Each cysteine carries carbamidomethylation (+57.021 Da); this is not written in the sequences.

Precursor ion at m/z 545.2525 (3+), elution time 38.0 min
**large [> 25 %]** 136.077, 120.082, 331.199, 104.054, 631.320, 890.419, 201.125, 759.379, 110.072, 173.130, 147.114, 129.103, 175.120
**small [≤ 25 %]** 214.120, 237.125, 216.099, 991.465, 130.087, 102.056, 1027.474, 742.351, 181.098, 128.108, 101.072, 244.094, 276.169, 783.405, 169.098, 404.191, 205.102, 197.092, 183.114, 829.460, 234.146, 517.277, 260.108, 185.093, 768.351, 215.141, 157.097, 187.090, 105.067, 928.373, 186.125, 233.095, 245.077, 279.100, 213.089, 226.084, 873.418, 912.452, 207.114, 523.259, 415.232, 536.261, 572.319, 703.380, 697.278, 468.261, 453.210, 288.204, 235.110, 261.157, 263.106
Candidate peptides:
* VNETYDESDLHPSK, 99%
Mods: none
Formula: C69H104N18O28
Error: +5.5 ppm
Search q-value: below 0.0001
Organism: Candida albicans
Order not shown by the fragments: V1-N2, E3-Y5, S8-L10
Fragment matches:
ion	m/z
E immonium	102.056
H immonium	110.072
y1-H2O	129.103
y1-NH3	130.087
Y immonium	136.077
y1	147.114
y3-H2O^2+	157.097
a2	186.125
b2-NH3	197.092
b2	214.120
y2	234.146
y3	331.199
int SDLH	453.210
y4	468.261
y7	783.405
y8	912.452
y9	1027.474
Likely also present: VTMQNLNDR, charge 2, m/z 545.77; its peaks: y1 175.120, b2 201.125, y3 404.191, y4 517.277, y5 631.320, y6 759.379, y7 890.419, y8 991.465

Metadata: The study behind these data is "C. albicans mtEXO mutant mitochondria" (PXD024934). The sample is from Candida albicans. Sample details: material: isolated mitochondria; extract: FASP trypsin digest. The peptides result from digestion with trypsin. Fragmentation by HCD; spectra measured on LTQ Orbitrap Elite.